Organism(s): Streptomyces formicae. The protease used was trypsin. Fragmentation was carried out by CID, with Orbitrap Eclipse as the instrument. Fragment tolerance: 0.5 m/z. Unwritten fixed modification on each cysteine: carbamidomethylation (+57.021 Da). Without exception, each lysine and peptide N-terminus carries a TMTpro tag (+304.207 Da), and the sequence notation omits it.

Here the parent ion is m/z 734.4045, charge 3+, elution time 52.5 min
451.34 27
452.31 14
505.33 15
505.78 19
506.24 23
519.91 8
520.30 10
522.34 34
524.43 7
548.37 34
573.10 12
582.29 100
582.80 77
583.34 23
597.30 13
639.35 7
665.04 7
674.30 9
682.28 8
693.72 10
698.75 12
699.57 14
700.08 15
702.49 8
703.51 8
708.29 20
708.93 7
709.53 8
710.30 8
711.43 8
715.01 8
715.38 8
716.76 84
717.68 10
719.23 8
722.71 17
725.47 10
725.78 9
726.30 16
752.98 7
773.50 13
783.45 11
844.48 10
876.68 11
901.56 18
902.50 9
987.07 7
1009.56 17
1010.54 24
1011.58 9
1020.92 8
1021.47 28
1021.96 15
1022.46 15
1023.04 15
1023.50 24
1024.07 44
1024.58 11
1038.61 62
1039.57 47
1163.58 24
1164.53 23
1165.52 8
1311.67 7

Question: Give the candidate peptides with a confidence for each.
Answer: QQLVAGHPGPEGSGMK (firm, 99%)

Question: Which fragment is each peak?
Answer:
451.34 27 y1
452.31 14 n/a
505.33 15 y7^2+
505.78 19 n/a
506.24 23 n/a
519.91 8 b7^2+
520.30 10 n/a
522.34 34 n/a
524.43 7 n/a
548.37 34 n/a
573.10 12 n/a
582.29 100 n/a
582.80 77 y9^2+
583.34 23 n/a
597.30 13 n/a
639.35 7 y3
665.04 7 n/a
674.30 9 b3
682.28 8 n/a
693.72 10 n/a
698.75 12 n/a
699.57 14 n/a
700.08 15 n/a
702.49 8 n/a
703.51 8 n/a
708.29 20 n/a
708.93 7 n/a
709.53 8 n/a
710.30 8 n/a
711.43 8 n/a
715.01 8 y12^2+
715.38 8 n/a
716.76 84 n/a
717.68 10 n/a
719.23 8 n/a
722.71 17 n/a
725.47 10 n/a
725.78 9 n/a
726.30 16 y4
752.98 7 n/a
773.50 13 b4
783.45 11 y5
844.48 10 b5
876.68 11 n/a
901.56 18 b6
902.50 9 b6 isotope
987.07 7 n/a
1009.56 17 y7
1010.54 24 n/a
1011.58 9 n/a
1020.92 8 n/a
1021.47 28 n/a
1021.96 15 n/a
1022.46 15 n/a
1023.04 15 n/a
1023.50 24 n/a
1024.07 44 n/a
1024.58 11 n/a
1038.61 62 b7
1039.57 47 b7 isotope
1163.58 24 y9
1164.53 23 y9 isotope
1165.52 8 n/a
1311.67 7 n/a